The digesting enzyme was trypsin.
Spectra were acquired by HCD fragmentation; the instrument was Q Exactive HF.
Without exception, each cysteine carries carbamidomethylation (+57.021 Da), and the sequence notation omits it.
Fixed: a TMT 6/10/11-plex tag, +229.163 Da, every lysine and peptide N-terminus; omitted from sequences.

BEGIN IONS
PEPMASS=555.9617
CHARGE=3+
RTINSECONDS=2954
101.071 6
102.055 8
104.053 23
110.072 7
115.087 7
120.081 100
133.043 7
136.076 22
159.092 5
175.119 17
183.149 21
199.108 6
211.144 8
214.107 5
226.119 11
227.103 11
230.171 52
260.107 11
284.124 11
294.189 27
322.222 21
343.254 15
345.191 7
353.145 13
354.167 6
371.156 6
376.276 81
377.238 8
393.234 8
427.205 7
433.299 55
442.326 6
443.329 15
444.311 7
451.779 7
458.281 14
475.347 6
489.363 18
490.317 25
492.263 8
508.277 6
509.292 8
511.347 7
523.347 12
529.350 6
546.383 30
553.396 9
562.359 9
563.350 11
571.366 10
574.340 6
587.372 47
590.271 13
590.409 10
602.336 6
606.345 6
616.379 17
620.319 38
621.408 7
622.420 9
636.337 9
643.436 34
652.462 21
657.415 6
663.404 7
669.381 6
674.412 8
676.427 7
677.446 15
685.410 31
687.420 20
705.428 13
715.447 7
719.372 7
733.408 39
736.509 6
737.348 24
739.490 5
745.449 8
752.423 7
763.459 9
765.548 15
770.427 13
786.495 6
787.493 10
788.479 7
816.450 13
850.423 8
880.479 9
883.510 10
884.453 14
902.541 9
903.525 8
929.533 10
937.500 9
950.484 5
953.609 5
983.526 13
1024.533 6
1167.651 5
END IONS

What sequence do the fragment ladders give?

The 3+ precursor ion, m/z 555.9617, has neutral mass 1664.863 Da.

We read the y series from the C-terminus, starting from water plus a proton (19.018):
y1 175.119: +156.101 = R
y3 427.205: +252.086 = a gap (could be D + H, in either order)
y4 590.271: +163.066 = Y
y6 850.423: +260.152 = a gap (could be F + L/I, in either order)
From the end of the y ladder to the whole peptide (MH+): 815.45 = a gap, not read here

b series, N-terminal end first, starting from the mass of a proton (1.007):
b2 458.281: +457.274 = a gap (could be D + L/I, or E + V, or M + P, after taking off the terminal +229.16, in either order)
b3 571.366: +113.085 = L/I
b4 685.410: +114.044 = N
b5 816.450: +131.040 = M
b6 929.533: +113.083 = L/I

Between the cleavages of b 929.533 and y 590.271, by the precursor mass: 147.07 = F

Putting the steps together: (457.274 Da)LNMLFY(252.086 Da)R. This is not a full sequence. I and L are not distinguished.

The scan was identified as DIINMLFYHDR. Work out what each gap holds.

The gap of 457.274 is (+229.16)-DI, calculated 457.274.
The gap of 252.086 is HD, calculated 252.086.
Whole peptide: calculated 1664.855 Da, measured 1664.863.

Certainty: 0.98
Explained peaks: y1 = 175.119 | y3 = 427.205 | y3²⁺ = 214.107 | y4 = 590.271 | y6 = 850.423 | b2 = 458.281 | b3 = 571.366 | b4 = 685.410 | b5 = 816.450 | b6 = 929.533 | a4 = 657.415 | imm M = 104.053 | imm H = 110.072 | imm F = 120.081 | imm Y = 136.076 | intact tag = 230.171
Another precursor seems to contribute: DFQLFGSPLGK (3+, m/z 556.33): y1 = 376.276 | y2 = 433.299 | b2 = 492.263 | y3 = 546.383 | y4 = 643.436 | b4 = 733.408 | y6 = 787.493 | b5 = 880.479 | b6 = 937.500 | b7 = 1024.533